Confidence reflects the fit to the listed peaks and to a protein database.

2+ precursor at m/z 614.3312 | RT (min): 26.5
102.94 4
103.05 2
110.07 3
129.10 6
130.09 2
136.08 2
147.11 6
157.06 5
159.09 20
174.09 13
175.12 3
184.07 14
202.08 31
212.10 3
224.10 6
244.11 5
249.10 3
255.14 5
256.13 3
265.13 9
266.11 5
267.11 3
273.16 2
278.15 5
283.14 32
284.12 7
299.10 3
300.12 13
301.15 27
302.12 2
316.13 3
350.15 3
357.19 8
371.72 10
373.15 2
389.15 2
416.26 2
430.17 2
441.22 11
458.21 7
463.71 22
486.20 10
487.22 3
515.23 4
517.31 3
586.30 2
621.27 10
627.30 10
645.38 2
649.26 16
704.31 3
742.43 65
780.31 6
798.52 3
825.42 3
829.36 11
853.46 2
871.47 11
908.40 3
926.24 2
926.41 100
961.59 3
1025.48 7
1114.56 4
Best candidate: LGWEPQTQLR
Chance of being right: 99%
Modifications: none
Chemical formula: C55H86N16O16
Theoretical neutral mass: 1226.6408 Da
Error: +5.8 ppm
Bond coverage: 7 of 9
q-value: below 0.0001
Order not shown by the fragments: G2-W3, Q8-L9
Peak annotations:
m/z 175.12: y(1)
m/z 416.26: y(3)
m/z 517.31: y(4)
m/z 645.38: y(5)
m/z 742.43: y(6)
m/z 371.72: y(6)++
m/z 871.47: y(7)
m/z 1114.56: y(9)
m/z 357.19: b(3)
m/z 853.46: y(7)-H2O
m/z 373.15: internal GWE
m/z 159.09: immonium W
Likely co-fragmented peptide: NSVPSDWYMK (2+), giving y(1) 147.11, b(2) 202.08, y(2) 278.15, b(3) 301.15, y(3) 441.22, y(4) 627.30, y(6) 829.36, y(7) 926.41, y(8) 1025.48

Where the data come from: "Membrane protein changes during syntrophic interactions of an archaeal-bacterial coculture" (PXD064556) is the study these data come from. Species in the dataset: Nitratidesulfovibrio vulgaris str. Hildenborough and Methanococcus maripaludis S2. Sample conditions: material: whole cells; medium: CCMA medium, anaerobic, 37 °C; time: stationary phase. The digesting enzyme was trypsin. Tandem mass spectra were obtained on Orbitrap Exploris 480 by means of HCD fragmentation.